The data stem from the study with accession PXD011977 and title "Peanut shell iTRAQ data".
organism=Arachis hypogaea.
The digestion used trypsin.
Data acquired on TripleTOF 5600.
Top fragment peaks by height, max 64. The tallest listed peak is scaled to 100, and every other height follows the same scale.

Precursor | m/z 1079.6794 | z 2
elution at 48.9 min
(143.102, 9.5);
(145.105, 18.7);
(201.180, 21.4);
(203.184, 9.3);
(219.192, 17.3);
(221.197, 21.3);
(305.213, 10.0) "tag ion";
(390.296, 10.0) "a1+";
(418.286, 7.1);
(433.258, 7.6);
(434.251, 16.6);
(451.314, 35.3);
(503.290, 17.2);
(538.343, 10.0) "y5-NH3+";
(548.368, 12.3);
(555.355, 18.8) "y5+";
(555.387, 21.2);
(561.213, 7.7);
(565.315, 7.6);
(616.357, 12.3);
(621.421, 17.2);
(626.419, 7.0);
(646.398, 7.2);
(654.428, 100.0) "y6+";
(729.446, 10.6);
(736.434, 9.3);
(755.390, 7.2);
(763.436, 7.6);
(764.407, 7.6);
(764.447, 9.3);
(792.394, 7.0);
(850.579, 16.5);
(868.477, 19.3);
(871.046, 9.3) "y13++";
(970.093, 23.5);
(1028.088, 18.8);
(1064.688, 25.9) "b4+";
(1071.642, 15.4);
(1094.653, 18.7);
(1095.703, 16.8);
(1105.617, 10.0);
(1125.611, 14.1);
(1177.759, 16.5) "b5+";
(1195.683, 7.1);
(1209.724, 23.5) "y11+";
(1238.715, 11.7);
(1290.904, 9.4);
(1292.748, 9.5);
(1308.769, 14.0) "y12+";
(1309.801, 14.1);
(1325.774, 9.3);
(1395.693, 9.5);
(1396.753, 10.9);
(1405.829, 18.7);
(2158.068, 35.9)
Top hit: [iTRAQ8plex]-LK[iTRAQ8plex]VDLIVDVPILGR, 99%
Theoretical neutral mass: 2157.3710 Da
Share of listed intensity explained: 28%
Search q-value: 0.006
Precursor neutral mass: 2157.344 Da
Order not fixed by the main ion series: I6-D8, P10-R14